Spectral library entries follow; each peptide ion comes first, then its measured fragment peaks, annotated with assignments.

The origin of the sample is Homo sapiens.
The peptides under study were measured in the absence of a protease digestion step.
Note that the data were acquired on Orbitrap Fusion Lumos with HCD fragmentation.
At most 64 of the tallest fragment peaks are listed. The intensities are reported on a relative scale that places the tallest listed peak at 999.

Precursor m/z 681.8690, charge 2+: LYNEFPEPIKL
	[112.050, 99]
	[112.363, 63]
	[116.185, 67]
	[118.443, 72]
	[120.081, 261] [imm(F)]
	[123.117, 68]
	[126.092, 72]
	[126.890, 73]
	[129.102, 637]
	[130.086, 79]
	[136.062, 68]
	[136.076, 628] [imm(Y)]
	[147.167, 67]
	[152.057, 94]
	[163.087, 80]
	[178.218, 317]
	[183.149, 100] [internal PI-CO]
	[183.764, 87]
	[184.073, 129]
	[193.782, 93]
	[199.143, 86]
	[209.503, 98]
	[211.144, 162] [internal PI]
	[216.097, 147] [internal NE-CO]
	[221.191, 100]
	[221.244, 89]
	[221.673, 101]
	[227.103, 153] [internal PE]
	[229.446, 81]
	[235.351, 105]
	[243.133, 120]
	[244.093, 129] [internal NE]
	[249.160, 999] [a2]
	[260.197, 409] [y2]
	[269.189, 101]
	[277.155, 258] [b2]
	[278.114, 110] [internal YN]
	[302.876, 104]
	[360.165, 202]
	[391.199, 156] [b3]
	[437.238, 175] [internal PEPI]
	[470.337, 436] [y4]
	[513.319, 148]
	[569.318, 127]
	[696.429, 600] [y6]
	[781.285, 132]
	[820.325, 164]
	[843.497, 376] [y7]
	[844.502, 404] [y7+i]
	[972.545, 163] [y8]
	[1086.585, 865] [y9]
	[1249.653, 205] [y10]
Chance of being right: 99%

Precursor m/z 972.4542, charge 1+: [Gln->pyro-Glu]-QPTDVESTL
	[113.488, 12]
	[115.087, 14]
	[120.081, 19]
	[124.403, 11]
	[127.086, 18]
	[128.547, 11]
	[129.102, 36]
	[129.271, 13]
	[133.065, 14]
	[136.076, 14]
	[139.744, 13]
	[155.082, 14]
	[170.459, 13]
	[171.076, 25] [internal ST-H2O]
	[178.214, 34]
	[183.148, 16]
	[185.091, 14]
	[187.107, 37] [internal DV-CO]
	[189.087, 33] [internal ST]
	[199.071, 17] [internal TD-H2O]
	[201.087, 17]
	[209.092, 41] [b2]
	[212.102, 19]
	[215.102, 23] [internal DV]
	[215.138, 23] [y2-H2O]
	[215.189, 15]
	[217.082, 138] [internal TD]
	[227.103, 25]
	[229.118, 40] [internal VE]
	[233.149, 20] [y2]
	[241.270, 16]
	[270.145, 35]
	[282.108, 27]
	[282.145, 27] [a3]
	[284.161, 36]
	[288.154, 40]
	[291.282, 17]
	[292.131, 18]
	[298.140, 47] [internal TDV-H2O]
	[300.118, 18]
	[303.532, 18]
	[310.140, 66] [b3]
	[316.150, 36] [internal TDV]
	[361.150, 35]
	[371.190, 17]
	[379.161, 73]
	[381.141, 20]
	[397.172, 35] [a4]
	[406.578, 17]
	[407.156, 127] [b4-H2O]
	[425.167, 999] [b4]
	[425.215, 23]
	[478.230, 57]
	[496.240, 294] [a5]
	[504.230, 30]
	[524.235, 213] [b5]
	[528.255, 17]
	[539.749, 34]
	[558.276, 30]
	[577.293, 19]
	[635.268, 19] [b6-H2O]
	[653.276, 26] [b6]
	[784.693, 19]
Chance of being right: 99%

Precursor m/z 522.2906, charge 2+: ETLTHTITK
	[110.071, 152] [imm(H)]
	[127.087, 118]
	[129.102, 386] [y1-H2O]
	[130.086, 90] [y1-NH3]
	[136.061, 63]
	[136.075, 59]
	[140.070, 53]
	[145.097, 85]
	[147.113, 176] [y1]
	[155.081, 57]
	[159.077, 61]
	[171.076, 61]
	[178.217, 126]
	[181.061, 55]
	[185.092, 149]
	[203.102, 78] [a2]
	[213.087, 136] [b2-H2O]
	[213.123, 78]
	[215.139, 55] [internal TL]
	[216.097, 53]
	[226.155, 63]
	[231.097, 97] [b2]
	[239.113, 66] [internal TH]
	[247.107, 129]
	[248.160, 198] [y2]
	[326.171, 71] [b3-H2O]
	[407.244, 109] [y7^2]
	[448.765, 59] [y8-H2O^2]
	[453.243, 52] [internal TLTH]
	[457.242, 49]
	[457.769, 80] [y8^2]
	[462.292, 129] [y4]
	[499.196, 52]
	[504.280, 197]
	[513.285, 999] [precursor-H2O^2]
	[516.268, 72]
	[527.189, 51]
	[564.278, 58] [b5-H2O]
	[568.203, 50]
	[574.297, 53]
	[578.299, 53]
	[583.975, 101]
	[584.312, 70]
	[586.249, 74]
	[599.352, 258] [y5]
	[605.307, 67]
	[606.571, 65]
	[629.636, 60]
	[641.231, 89]
	[642.235, 93]
	[647.311, 59]
	[665.325, 82] [b6-H2O]
	[667.330, 60]
	[676.335, 210]
	[676.828, 92]
	[683.333, 53] [b6]
	[700.399, 336] [y6]
	[760.394, 80]
	[778.408, 81] [b7-H2O]
	[782.413, 53]
	[813.483, 240] [y7]
	[861.447, 74]
	[879.458, 85] [b8-H2O]
	[914.374, 56]
Chance of being right: 99%